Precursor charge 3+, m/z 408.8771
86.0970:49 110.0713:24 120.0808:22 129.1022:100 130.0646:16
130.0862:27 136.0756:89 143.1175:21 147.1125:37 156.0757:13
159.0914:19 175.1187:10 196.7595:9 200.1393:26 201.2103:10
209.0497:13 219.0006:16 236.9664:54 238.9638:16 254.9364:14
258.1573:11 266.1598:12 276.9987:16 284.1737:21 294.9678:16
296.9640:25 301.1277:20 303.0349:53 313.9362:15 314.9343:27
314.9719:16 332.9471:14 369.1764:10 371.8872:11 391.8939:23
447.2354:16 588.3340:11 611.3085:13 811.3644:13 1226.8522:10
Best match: KVWSNYYHK (prob. 0.99)
Elemental formula: C59H81N15O14; Monoisotopic mass: 1223.6087 Da; Mass error: +0.6 ppm; Intensity explained: 38%; Neutral mass: 1223.609 Da
Peak identities:
  110.07 H immonium
  129.10 y1-H2O
  130.09 y1-NH3
  136.08 Y immonium
  147.11 y1
  159.09 W immonium
  266.16 y2-H2O
  284.17 y2
  447.24 y3
  811.36 y6

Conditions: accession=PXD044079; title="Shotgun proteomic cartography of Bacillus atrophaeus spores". Species of origin: Bacillus atrophaeus ATCC 9372. Recorded for this sample: strain: ATCC 9372; material: spores; extract: SDS-PAGE single band, trypsin digest. Protein cleavage by trypsin. Tandem mass spectra were obtained on Q Exactive HF.